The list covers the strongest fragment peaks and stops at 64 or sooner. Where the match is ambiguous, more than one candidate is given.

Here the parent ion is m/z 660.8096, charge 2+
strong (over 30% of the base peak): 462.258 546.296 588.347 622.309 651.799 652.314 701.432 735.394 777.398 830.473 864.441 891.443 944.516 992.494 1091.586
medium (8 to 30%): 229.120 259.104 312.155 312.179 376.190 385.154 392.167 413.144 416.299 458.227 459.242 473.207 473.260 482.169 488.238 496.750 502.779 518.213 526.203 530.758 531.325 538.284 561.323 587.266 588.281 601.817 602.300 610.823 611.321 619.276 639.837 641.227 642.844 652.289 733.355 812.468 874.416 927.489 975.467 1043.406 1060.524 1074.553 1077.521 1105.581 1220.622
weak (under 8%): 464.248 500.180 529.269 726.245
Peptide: QDWNDTVSDIK
Match confidence: 0.99
Modifications: none | Calculated monoisotopic mass: 1319.5994 Da | Explained intensity: 22% | Backbone bonds with an ion: 5 of 10
Ion assignments: 462.26 = y4, 561.32 = y5, 777.40 = y7, 891.44 = y8, 1077.52 = y9, 874.42 = y8-17, 530.76 = y9-17^2, 413.14 = b3-17, 526.20 = b4-18, 641.23 = b5-18, 1043.41 = b9-18, 651.80 = parent-18^2, 652.29 = parent-17^2

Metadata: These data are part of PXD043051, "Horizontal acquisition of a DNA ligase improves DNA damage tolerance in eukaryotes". Sample from Adineta vaga. Sample conditions: material: whole animal soluble protein extract. The digestion used trypsin. Tandem mass spectra were obtained on timsTOF Pro.